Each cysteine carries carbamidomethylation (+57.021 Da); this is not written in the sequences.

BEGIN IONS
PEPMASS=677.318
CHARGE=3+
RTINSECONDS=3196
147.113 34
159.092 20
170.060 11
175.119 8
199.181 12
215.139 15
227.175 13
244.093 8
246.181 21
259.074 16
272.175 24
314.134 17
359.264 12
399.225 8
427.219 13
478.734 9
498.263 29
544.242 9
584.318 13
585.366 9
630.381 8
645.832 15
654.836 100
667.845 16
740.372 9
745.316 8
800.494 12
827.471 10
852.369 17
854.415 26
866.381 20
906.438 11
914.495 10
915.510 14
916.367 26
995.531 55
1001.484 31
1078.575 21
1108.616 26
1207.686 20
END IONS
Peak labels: 147.113 (y1), 544.242 (y4), 740.372 (b7), 852.369 (y7-CH4SO), 854.415 (b8), 916.367 (y7), 1001.484 (b9)
Suggested sequence: GVFHGIENFINEESYM[Oxidation]K
Certainty: 90%
Modified residues: oxidation on M16 | Elemental formula: C91H132N22O29S | Bonds covered: 6 of 16 | Species: Psylliodes chrysocephalus | Observed mass: 2028.932 Da | Order not fixed by the main ion series: G1-E7, N11-E13, S14-M16

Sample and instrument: Sample: Psylliodes chrysocephalus. The sample: material: whole body, adult females (pool of 4). The proteins underwent trypsin digestion. Spectra from Q Exactive, fragmentation method HCD.